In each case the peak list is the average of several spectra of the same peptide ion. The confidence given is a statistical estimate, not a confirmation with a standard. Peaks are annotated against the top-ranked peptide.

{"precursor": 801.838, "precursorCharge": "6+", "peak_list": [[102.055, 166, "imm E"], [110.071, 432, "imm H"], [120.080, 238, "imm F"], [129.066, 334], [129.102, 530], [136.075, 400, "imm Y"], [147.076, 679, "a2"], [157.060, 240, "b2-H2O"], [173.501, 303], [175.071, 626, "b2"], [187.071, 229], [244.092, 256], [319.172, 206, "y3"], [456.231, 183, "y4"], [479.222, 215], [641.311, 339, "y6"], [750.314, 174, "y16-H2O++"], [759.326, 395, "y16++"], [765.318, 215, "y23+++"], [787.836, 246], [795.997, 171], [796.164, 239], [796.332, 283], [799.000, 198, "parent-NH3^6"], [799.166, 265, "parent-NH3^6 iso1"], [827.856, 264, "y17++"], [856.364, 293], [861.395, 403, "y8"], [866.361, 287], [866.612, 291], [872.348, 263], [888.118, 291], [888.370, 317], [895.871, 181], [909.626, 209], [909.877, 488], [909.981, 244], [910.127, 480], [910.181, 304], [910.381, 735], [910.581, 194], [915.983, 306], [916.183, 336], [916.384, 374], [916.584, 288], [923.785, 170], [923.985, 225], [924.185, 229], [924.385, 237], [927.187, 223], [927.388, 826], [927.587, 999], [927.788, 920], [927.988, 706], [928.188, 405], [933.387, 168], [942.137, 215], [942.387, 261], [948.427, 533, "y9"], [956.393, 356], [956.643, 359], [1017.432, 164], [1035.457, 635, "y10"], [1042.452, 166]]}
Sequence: SSTRGQHGSGSGESSGFGHHESSSGQSSSYSQHGSGSGHSSGYGQHGSR [weak]

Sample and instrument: Species: Homo sapiens. Note that fragmentation was by HCD.